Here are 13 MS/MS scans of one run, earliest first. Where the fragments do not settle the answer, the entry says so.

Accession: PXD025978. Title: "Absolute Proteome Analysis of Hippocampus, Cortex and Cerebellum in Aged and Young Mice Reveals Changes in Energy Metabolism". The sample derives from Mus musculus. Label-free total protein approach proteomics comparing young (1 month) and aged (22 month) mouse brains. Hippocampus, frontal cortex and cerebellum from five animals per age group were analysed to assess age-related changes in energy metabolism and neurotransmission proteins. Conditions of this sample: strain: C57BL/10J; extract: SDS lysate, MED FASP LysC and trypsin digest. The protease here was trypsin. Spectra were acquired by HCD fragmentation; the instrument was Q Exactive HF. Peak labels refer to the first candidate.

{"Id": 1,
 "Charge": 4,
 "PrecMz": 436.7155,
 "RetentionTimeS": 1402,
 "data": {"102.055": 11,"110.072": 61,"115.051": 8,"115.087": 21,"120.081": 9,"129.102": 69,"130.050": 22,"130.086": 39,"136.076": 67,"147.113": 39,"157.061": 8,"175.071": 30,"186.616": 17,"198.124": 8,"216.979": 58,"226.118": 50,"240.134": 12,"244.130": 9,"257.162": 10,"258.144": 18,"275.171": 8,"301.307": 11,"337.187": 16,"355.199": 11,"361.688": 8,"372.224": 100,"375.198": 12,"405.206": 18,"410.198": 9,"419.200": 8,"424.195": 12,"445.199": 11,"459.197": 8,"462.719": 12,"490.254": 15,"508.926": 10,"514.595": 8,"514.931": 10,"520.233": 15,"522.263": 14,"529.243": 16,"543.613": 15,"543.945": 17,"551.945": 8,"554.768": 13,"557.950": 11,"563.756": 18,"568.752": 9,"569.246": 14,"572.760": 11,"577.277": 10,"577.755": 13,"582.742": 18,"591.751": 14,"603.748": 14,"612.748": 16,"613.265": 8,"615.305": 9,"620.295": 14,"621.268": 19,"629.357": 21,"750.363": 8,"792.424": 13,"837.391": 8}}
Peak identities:
147.113 y1
275.171 y2
372.224 y3
186.616 y3²⁺
629.357 y6
792.424 y7
514.595 y13³⁺
543.613 y14³⁺
613.265 b5
129.102 y1-H2O
130.086 y1-NH3
257.162 y2-H2O
258.144 y2-NH3
355.199 y3-NH3
577.755 b10-H2O²⁺
621.268 b11-H2O²⁺
175.071 a2
198.124 int(PQ-CO)
226.118 int(PQ)
459.197 int(THYG)
110.072 imm. H
136.076 imm. Y
514.931 y13³⁺+i
543.945 y14³⁺+i
Possible peptides: {"DSH(+15.99)TRTTHYGSLPQK": "about even", "DSHTRTTH(+15.99)YGSLPQK": "less likely"}

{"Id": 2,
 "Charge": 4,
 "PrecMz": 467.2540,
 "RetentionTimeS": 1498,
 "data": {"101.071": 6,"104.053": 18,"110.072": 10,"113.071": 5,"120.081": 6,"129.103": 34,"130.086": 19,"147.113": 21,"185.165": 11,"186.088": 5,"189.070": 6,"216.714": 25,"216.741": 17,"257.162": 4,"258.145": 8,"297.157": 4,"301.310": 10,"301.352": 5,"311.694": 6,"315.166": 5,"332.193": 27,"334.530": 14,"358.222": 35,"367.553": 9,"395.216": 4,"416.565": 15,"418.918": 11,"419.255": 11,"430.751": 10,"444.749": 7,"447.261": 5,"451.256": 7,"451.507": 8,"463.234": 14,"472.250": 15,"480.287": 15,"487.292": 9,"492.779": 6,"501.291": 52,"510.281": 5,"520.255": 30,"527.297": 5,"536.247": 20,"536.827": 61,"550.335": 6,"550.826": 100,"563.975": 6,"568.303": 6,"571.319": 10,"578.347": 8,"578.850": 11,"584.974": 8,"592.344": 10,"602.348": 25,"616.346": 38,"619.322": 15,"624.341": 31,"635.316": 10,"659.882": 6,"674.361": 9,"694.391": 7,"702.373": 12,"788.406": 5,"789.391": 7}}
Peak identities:
147.113 y1
332.193 y3
463.234 y4
520.255 y5
619.322 y6
584.974 y16³⁺
501.291 b9²⁺
334.530 b9³⁺
550.826 b10²⁺
367.553 b10³⁺
624.341 b11²⁺
416.565 b11³⁺
129.103 y1-H2O
130.086 y1-NH3
257.162 y2-H2O
258.145 y2-NH3
315.166 y3-NH3
492.779 b9-NH3²⁺
185.165 a2
451.256 precursor-CH4SO⁴⁺
186.088 int(QG)
189.070 int(GM)
101.071 imm. Q
104.053 imm. M
110.072 imm. H
451.507 precursor-CH4SO⁴⁺+i
Possible peptides: {"IVGRPRHQGVM(+15.99)VGMGQK": "more likely than not", "IVGRPRHQGVMVGM(+15.99)GQK": "less likely"}

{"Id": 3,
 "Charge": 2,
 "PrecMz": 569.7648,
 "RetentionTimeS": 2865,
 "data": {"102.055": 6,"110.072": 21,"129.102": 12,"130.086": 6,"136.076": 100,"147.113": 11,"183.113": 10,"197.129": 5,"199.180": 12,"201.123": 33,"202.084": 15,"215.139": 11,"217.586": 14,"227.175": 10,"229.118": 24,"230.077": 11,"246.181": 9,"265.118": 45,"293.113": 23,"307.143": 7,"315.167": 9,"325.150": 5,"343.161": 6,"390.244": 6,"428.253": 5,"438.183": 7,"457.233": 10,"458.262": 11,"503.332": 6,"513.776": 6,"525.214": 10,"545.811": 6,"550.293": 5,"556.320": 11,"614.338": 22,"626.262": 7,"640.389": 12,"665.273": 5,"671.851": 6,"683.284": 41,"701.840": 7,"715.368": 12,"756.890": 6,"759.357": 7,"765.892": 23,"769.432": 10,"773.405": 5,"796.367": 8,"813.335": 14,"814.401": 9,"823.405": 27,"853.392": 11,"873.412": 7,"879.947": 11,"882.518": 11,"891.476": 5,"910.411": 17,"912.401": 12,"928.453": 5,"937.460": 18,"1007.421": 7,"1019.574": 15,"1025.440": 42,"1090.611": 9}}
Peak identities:
147.113 y1
307.143 y3
438.183 y4
525.214 y5
626.262 y6
683.284 y7
796.367 y8
853.392 y9
910.411 y10
1025.440 y11
229.118 b2
343.161 b4
129.102 y1-H2O
130.086 y1-NH3
665.273 y7-H2O
1007.421 y11-H2O
325.150 b4-H2O
201.123 a2
315.167 a4
230.077 int(N(+0.98)GG)
Possible peptides: {"LN(+0.98)GGLGTSMGCK": "almost certain"}

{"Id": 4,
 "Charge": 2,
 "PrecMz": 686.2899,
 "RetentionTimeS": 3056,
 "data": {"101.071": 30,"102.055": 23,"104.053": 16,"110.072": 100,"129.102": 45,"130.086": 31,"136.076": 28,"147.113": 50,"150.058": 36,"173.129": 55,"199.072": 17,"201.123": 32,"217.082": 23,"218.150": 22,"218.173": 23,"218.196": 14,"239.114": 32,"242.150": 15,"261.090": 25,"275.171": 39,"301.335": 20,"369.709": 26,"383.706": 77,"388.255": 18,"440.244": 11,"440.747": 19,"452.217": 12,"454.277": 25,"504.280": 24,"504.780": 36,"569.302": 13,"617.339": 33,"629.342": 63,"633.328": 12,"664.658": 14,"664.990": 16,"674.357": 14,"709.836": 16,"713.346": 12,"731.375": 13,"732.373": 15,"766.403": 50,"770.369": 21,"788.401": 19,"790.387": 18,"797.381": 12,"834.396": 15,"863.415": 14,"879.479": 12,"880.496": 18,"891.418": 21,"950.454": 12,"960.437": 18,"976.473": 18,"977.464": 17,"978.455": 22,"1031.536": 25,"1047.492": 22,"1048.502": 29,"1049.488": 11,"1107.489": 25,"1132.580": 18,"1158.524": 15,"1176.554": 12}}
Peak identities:
150.058 y1
569.302 b5
732.373 b6
452.217 b9²⁺
261.090 y2-H2O
102.055 imm. E
104.053 imm. M
136.076 imm. Y
Possible peptides: {"DPRTVYGGGCSEM": "about even"}

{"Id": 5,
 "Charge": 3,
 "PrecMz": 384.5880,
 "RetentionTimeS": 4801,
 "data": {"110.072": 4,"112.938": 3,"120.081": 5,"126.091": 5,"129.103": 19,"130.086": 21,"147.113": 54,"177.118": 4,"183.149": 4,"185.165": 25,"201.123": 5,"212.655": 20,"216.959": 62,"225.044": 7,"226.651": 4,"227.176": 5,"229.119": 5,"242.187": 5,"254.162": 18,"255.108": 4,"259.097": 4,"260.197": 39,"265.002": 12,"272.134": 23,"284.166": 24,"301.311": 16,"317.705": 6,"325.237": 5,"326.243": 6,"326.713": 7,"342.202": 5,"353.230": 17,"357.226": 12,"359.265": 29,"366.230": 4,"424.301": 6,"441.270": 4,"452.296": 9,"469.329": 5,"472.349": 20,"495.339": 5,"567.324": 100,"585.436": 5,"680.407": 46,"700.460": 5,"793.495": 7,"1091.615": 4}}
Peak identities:
147.113 y1
260.197 y2
359.265 y3
472.349 y4
585.436 y5
700.460 y6
254.162 b2
353.230 b3
177.118 b3²⁺
452.296 b4
226.651 b4²⁺
567.324 b5
284.166 b5²⁺
680.407 b6
793.495 b7
129.103 y1-H2O
130.086 y1-NH3
242.187 y2-H2O
325.237 a3
424.301 a4
201.123 int(DL-CO)
227.176 int(LL)
229.119 int(DL)
326.243 int(LLV)
342.202 int(DLL)
441.270 int(VDLL)
Possible peptides: {"PRVVDLLVIK": "almost certain"}

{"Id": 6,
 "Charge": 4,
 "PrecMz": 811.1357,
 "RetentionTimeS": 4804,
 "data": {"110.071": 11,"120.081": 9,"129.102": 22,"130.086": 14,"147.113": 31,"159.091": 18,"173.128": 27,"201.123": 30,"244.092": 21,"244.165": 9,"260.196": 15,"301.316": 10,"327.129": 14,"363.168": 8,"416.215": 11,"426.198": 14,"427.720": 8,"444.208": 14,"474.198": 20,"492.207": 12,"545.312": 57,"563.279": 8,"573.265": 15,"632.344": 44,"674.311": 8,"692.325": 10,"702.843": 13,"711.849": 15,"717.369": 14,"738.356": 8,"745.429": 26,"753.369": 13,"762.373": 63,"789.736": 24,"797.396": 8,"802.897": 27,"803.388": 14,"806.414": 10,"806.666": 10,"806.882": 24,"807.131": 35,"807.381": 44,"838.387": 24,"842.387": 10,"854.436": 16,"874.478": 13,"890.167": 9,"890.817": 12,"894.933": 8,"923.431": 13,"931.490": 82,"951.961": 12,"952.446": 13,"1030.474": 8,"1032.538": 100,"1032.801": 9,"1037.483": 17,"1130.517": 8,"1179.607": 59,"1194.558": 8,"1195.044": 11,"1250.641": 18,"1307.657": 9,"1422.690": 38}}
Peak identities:
147.113 y1
717.369 y6
854.436 y7
427.720 y7²⁺
1030.474 b9
838.387 b15²⁺
894.933 b16²⁺
951.961 b17²⁺
1037.483 b19²⁺
1130.517 b20²⁺
1194.558 b21²⁺
842.387 b22³⁺
129.102 y1-H2O
130.086 y1-NH3
806.882 precursor-NH3⁴⁺
110.071 imm. H
120.081 imm. F
159.091 imm. W
807.131 precursor-NH3⁴⁺+i
807.381 precursor-NH3⁴⁺+2i
Possible peptides: {"NRPAFMPSEGRMVSDINNGWQHLEQAEK": "highly likely"}

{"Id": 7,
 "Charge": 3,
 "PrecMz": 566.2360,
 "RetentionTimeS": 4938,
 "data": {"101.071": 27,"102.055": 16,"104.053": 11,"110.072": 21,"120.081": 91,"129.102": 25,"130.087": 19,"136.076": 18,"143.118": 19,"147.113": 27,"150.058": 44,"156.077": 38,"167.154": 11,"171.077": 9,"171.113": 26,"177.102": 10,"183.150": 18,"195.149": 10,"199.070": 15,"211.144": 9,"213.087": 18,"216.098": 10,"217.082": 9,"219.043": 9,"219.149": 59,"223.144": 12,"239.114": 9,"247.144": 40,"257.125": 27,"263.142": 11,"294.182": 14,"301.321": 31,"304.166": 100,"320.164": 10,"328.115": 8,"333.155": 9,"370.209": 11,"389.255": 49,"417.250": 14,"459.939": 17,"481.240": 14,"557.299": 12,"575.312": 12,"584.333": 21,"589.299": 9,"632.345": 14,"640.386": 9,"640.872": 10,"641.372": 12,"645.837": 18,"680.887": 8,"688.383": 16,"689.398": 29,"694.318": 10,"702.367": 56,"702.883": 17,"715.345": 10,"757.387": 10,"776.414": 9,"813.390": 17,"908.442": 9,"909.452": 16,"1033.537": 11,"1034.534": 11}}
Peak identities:
156.077 y1
257.125 y2
370.209 y3
217.082 b2
239.114 y2-H2O
481.240 y4-NH3
813.390 y7-NH3
199.070 b2-H2O
328.115 b3-H2O
102.055 a1
333.155 int(QGF)
101.071 imm. Q
110.072 imm. H
120.081 imm. F
Possible peptides: {"ESESCDCLQGFQLTH": "highly likely"}

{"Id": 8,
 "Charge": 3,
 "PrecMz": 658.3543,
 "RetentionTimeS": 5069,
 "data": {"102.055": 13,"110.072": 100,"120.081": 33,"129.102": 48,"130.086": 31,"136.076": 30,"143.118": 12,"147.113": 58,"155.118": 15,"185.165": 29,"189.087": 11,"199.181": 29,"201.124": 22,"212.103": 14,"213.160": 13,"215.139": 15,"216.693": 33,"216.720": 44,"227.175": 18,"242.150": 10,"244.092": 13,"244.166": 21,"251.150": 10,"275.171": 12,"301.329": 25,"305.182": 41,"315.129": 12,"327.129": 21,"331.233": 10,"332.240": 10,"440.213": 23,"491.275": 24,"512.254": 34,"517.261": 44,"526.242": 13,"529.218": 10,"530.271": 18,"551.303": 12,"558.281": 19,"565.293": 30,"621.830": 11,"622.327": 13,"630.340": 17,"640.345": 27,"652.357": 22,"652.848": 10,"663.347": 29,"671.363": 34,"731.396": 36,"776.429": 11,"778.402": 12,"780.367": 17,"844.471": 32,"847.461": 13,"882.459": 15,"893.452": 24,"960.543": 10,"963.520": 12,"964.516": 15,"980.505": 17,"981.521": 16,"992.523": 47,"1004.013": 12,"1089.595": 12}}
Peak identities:
147.113 y1
305.182 y3
517.261 y5
630.340 y6
731.396 y7
844.471 y8
981.521 y9
491.275 y9²⁺
780.367 b6
893.452 b7
992.523 b8
565.293 b9²⁺
621.830 b10²⁺
129.102 y1-H2O
130.086 y1-NH3
963.520 y9-H2O
964.516 y9-NH3
663.347 b11-H2O²⁺
652.357 precursor-H2O³⁺
185.165 int(IV-CO)
213.160 int(IV)
215.139 int(LT)
251.150 int(HL)
102.055 imm. E
110.072 imm. H
120.081 imm. F
136.076 imm. Y
622.327 b10²⁺+i
Possible peptides: {"FP(+15.99)RYAEIVHLTLPDGTK": "more likely than not"}

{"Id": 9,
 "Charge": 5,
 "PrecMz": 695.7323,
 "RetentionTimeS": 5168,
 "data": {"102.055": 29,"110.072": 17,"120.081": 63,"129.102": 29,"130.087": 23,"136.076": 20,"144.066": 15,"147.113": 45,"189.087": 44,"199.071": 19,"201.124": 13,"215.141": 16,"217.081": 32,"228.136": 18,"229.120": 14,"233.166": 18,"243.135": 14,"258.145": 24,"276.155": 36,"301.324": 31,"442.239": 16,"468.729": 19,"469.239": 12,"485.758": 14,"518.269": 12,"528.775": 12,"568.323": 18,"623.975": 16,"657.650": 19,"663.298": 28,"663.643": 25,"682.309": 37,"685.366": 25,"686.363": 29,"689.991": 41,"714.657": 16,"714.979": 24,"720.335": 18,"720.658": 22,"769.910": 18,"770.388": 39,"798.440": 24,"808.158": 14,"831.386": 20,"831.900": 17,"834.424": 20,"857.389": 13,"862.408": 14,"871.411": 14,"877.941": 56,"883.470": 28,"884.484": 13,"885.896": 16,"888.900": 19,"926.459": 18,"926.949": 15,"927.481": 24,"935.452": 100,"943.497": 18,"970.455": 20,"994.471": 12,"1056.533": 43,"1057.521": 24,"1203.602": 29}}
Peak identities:
147.113 y1
276.155 y2
831.386 y14²⁺
888.900 y15²⁺
663.298 y17³⁺
682.309 y18³⁺
720.335 y19³⁺
685.366 b6
798.440 b7
927.481 b8
1056.533 b9
528.775 b9²⁺
1203.602 b10
129.102 y1-H2O
130.087 y1-NH3
258.145 y2-H2O
199.071 b2-NH3
102.055 imm. E
110.072 imm. H
120.081 imm. F
136.076 imm. Y
Possible peptides: {"TNRLAELEEFINGPNN(+0.98)AHIQQVGDRCYDEK": "about even", "TNRLAELEEFIN(+0.98)GPNNAHIQQVGDRCYDEK": "less likely"}

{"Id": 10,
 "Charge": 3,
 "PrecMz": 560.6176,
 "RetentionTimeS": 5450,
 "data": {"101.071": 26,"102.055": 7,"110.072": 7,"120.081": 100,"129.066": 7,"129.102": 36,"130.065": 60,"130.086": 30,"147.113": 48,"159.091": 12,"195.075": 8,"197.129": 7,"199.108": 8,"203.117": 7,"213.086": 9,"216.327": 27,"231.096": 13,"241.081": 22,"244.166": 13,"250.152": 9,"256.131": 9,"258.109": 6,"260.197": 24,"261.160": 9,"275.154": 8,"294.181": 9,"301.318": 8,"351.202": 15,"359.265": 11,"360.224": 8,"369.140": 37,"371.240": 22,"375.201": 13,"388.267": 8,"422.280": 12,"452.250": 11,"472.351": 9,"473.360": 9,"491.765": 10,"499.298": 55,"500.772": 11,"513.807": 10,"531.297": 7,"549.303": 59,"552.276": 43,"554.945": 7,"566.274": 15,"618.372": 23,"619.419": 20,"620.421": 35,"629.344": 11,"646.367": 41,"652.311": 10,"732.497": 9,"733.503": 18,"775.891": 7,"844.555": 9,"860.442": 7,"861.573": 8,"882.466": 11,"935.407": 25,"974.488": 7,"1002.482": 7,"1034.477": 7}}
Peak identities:
147.113 y1
294.181 y2
351.202 y3
452.250 y4
549.303 y5
275.154 y5²⁺
652.311 y6
935.407 y8
1034.477 y9
371.240 b3
499.298 b4
250.152 b4²⁺
646.367 b5
566.274 b9²⁺
129.102 y1-H2O
130.086 y1-NH3
531.297 y5-H2O
629.344 b5-NH3
618.372 a5
554.945 precursor-NH3³⁺
199.108 int(PT)
256.131 int(PTG)
375.201 int(QFV)
101.071 imm. Q
120.081 imm. F
159.091 imm. W
Possible peptides: {"RTIQFVD(-18.01)WCPTGFK": "highly likely"}

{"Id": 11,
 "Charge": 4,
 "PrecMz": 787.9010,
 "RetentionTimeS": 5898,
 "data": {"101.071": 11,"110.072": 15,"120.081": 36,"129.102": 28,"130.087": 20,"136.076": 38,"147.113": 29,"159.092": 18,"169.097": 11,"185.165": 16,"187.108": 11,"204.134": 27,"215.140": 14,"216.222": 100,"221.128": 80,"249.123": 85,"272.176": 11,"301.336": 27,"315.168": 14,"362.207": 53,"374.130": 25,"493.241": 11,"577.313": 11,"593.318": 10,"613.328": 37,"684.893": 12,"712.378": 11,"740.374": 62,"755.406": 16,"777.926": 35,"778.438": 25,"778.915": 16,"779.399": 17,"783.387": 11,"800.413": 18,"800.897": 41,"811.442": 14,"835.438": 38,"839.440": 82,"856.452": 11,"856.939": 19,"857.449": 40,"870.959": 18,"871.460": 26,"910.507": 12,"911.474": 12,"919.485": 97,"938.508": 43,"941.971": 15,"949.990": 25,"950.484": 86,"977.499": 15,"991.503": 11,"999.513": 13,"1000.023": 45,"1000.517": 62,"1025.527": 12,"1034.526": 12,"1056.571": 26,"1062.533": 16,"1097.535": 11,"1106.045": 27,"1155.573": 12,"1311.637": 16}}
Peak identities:
147.113 y1
204.134 y2
684.893 y13²⁺
777.926 y15²⁺
835.438 y16²⁺
870.959 y17²⁺
919.485 y18²⁺
613.328 y18³⁺
1062.533 y21²⁺
1106.045 y22²⁺
1155.573 y23²⁺
577.313 b5
740.374 b6
839.440 b7
938.508 b8
1025.527 b9
1311.637 b12
129.102 y1-H2O
130.087 y1-NH3
187.108 y2-NH3
315.168 y3-H2O
1097.535 y22-NH3²⁺
120.081 b2-NH3²⁺
712.378 a6
811.442 a7
910.507 a8
783.387 precursor-H2O⁴⁺
362.207 int(YVV)
374.130 int(SGND)
136.076 imm. Y
871.460 y17²⁺+i
Possible peptides: {"VRASYYVVSGNDPAN(+0.98)GEPSRAVLDALLEGK": "highly likely"}

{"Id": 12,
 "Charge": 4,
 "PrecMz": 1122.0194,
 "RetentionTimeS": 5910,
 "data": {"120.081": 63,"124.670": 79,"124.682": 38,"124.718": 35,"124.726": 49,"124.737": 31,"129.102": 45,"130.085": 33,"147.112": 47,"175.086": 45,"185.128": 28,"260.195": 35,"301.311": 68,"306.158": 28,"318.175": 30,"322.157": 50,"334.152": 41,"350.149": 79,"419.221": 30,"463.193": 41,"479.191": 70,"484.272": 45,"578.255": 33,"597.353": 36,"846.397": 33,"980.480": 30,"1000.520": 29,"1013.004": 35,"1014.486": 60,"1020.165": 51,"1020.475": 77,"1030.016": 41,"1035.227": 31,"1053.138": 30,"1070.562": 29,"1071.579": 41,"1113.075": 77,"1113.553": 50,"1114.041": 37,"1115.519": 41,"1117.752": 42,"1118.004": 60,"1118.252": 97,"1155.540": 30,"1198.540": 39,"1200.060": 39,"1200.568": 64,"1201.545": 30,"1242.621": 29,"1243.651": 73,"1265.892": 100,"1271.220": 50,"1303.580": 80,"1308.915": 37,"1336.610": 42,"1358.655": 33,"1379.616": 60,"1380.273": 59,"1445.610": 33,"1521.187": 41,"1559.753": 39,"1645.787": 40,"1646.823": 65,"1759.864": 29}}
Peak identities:
147.112 y1
318.175 y3
419.221 y4
1013.004 y17²⁺
1114.041 y19²⁺
1200.060 y21²⁺
1521.187 y27²⁺
1014.486 y27³⁺
350.149 b2
479.191 b3
578.255 b4
129.102 y1-H2O
130.085 y1-NH3
1198.540 b10-H2O
322.157 a2
1117.752 precursor-NH3⁴⁺
484.272 int(LQLE)
120.081 imm. F
1118.004 precursor-NH3⁴⁺+i
1118.252 precursor-NH3⁴⁺+2i
1200.568 y21²⁺+i
Possible peptides: {"FW(+15.99)EVISDEHGIDPTGSYHGDSDLQLERINVYYNEATGNK": "less likely"}

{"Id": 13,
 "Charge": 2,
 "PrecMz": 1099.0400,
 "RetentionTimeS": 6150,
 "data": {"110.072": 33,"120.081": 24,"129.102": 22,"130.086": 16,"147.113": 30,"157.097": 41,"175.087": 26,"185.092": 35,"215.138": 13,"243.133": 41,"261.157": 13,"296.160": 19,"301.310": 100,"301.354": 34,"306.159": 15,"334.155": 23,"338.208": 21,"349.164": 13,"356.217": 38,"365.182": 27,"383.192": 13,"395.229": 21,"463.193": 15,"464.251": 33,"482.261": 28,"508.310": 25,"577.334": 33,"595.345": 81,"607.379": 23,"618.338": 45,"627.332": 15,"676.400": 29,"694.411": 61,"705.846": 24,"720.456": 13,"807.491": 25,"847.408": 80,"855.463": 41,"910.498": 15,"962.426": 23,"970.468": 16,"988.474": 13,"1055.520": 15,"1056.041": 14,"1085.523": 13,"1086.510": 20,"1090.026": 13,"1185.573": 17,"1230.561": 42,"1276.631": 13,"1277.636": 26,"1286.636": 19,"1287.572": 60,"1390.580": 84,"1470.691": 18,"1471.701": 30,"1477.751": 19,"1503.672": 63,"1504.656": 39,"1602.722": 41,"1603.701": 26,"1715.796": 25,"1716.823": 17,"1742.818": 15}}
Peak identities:
349.164 y3
618.338 y6
847.408 y9
962.426 y10
1230.561 y13
1287.572 y14
1390.580 y15
1503.672 y16
1602.722 y17
1715.796 y18
1055.520 y22²⁺
185.092 b2
383.192 b4
482.261 b5
595.345 b6
694.411 b7
807.491 b8
910.498 b9
365.182 b4-H2O
464.251 b5-H2O
577.334 b6-H2O
676.400 b7-H2O
157.097 a2
1090.026 precursor-H2O²⁺
296.160 int(PPT)
395.229 int(PPTV)
508.310 int(PPTVL)
607.379 int(PPTVLV)
Possible peptides: {"SPPTVLVICGPGNN(+0.98)GGDGLVCAR": "almost certain"}